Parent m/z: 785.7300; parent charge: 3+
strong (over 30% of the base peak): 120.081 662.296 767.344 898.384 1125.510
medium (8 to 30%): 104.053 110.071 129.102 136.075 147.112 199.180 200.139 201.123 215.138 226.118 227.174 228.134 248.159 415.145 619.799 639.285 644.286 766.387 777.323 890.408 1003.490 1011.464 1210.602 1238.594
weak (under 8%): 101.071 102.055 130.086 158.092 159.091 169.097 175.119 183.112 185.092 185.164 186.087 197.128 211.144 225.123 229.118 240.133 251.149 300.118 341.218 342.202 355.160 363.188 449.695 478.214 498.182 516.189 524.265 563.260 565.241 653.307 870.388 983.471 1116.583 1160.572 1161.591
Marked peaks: y6 at 662.296 | immonium F at 120.081 | b7 at 898.384 | b9 at 1125.510 | b6 at 767.344 | DPSD internal at 415.145 | b10++ at 619.799 | b5 at 639.285 | y7 at 777.323 | y1-H2O at 129.102 | y9 at 1003.490 | LN internal at 228.134 | y2 at 248.159 | b10 at 1238.594 | y8 at 890.408 | LI-CO internal at 199.180 | immonium M at 104.053 | immonium Y at 136.075 | y1 at 147.112 | b8 at 1011.464 | y6-H2O at 644.286 | LN-CO internal at 200.139 | a10 at 1210.602 | LI internal at 227.174 | LD-CO internal at 201.123 | DPS internal at 300.118 | PS internal at 185.092 | y3 at 363.188 | a7 at 870.388 | y5 at 565.241 | y1-NH3 at 130.086 | LNL internal at 341.218 | immonium Q at 101.071 | y10 at 1116.583 | y4 at 478.214 | PSDDT internal at 516.189 | a8 at 983.471 | b9++ at 563.260 | b4 at 524.265 | b7++ at 449.695 | LD internal at 229.118 | LLD internal at 342.202
Best match: RGYFDQMLNLILLDPSDDTK at M+1
Chance of being right: 0.90
Modified residues: none; Share of listed intensity explained: 81%; Bonds covered: 16 of 19; From protein: Epiplakin (EPPK1, P58107); Precursor neutral mass: 2354.168 Da (M+1 peak); Order not shown by the fragments: R1-F4

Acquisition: The sample derives from Homo sapiens. Sample conditions: strain: ZR-75-1; material: cultured breast cancer cells; health: breast carcinoma cell line; method: label-free LC-MS/MS, Q Exactive. Cleavage enzyme: trypsin. The peptide ions were fragmented by HCD.